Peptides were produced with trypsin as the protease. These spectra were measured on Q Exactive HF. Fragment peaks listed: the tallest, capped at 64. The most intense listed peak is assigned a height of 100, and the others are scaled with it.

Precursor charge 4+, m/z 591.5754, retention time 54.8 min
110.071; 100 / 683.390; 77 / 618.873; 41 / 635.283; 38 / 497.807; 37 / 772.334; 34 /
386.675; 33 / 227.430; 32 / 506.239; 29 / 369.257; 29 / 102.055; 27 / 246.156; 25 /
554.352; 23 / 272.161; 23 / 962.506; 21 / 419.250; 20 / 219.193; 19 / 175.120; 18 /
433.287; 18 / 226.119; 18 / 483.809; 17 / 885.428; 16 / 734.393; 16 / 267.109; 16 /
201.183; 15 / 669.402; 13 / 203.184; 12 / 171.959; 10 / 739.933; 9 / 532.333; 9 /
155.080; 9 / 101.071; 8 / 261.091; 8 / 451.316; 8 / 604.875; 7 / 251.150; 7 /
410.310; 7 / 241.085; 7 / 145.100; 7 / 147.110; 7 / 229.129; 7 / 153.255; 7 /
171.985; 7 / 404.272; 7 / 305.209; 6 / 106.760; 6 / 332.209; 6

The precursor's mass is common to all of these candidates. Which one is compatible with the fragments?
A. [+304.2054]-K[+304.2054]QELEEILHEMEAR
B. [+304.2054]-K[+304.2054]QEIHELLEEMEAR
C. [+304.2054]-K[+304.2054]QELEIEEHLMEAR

Answer: A

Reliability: 0.99
Interpreted peaks: 101.071 immonium Q, 102.055 immonium E, 110.071 immonium H, 175.120 y1, 229.129 y2-NH3, 246.156 y2, 251.150 int(LH), 261.091 int(EM), 267.109 int(HE), 369.257 b1(2+), 386.675 y6(2+), 433.287 b2(2+), 497.807 b3(2+), 506.239 y4, 554.352 b4(2+), 618.873 b5(2+), 635.283 y5, 683.390 b6(2+), 739.933 b7(2+), 772.334 y6, 885.428 y7